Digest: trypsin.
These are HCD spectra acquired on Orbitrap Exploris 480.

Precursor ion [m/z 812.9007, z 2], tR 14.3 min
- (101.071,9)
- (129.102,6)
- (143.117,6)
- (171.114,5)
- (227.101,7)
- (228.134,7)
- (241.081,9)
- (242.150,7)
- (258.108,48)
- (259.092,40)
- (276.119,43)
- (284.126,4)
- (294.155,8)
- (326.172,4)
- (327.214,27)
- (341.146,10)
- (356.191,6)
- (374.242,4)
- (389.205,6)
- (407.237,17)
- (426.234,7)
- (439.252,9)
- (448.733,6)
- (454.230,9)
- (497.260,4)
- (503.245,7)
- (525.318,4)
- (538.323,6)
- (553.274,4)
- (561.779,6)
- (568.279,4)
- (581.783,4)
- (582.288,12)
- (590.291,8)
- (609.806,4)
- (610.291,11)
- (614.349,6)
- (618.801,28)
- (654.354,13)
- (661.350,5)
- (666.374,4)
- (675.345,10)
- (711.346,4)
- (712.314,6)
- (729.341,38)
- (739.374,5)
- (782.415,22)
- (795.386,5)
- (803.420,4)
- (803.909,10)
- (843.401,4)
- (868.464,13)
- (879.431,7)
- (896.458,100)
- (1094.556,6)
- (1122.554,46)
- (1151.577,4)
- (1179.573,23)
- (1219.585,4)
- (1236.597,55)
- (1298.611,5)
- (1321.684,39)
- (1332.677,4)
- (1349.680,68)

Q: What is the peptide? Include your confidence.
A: AVRPTEQNPEGGIQE (confident, 99%)

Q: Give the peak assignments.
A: 101.071 = Q immonium; 143.117 = a2; 171.114 = b2; 227.101 = int PE; 228.134 = int GGI; 242.150 = int IQ; 258.108 = y2-H2O; 259.092 = y2-NH3; 276.119 = y2; 284.126 = int PEG; 327.214 = b3; 341.146 = int NPE; 356.191 = int GGIQ; 389.205 = y3; 407.237 = b4-NH3; 448.733 = b8^2; 454.230 = int PEGGI; 497.260 = b9^2; 503.245 = y5; 525.318 = b5; 561.779 = b10^2; 581.783 = b11-NH3^2; 582.288 = int PEGGIQ; 590.291 = b11^2; 610.291 = b12-NH3^2; 618.801 = b12^2; 654.354 = b6; 675.345 = b13^2; 712.314 = y7-NH3; 729.341 = y7; 739.374 = b14^2; 782.415 = b7; 868.464 = a8; 879.431 = b8-NH3; 896.458 = b8; 1094.556 = a10; 1122.554 = b10; 1151.577 = a11; 1179.573 = b11; 1236.597 = b12; 1321.684 = a13; 1349.680 = b13

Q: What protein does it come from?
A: Large ribosomal subunit protein uL24 (rplX, B2UQM2), residues 47 to 61.

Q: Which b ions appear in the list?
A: b2, b3, b5, b6, b7, b8, b9, b10, b11, b12, b13 and b14.

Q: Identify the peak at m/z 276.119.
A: The ion y2 gives the peak at m/z 276.119; it corresponds to the last 2 residues (QE), charge 1+.

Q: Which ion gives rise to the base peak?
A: The annotation at m/z 896.458 is b8, which stands for the first 8 residues (AVRPTEQN), charge 1+.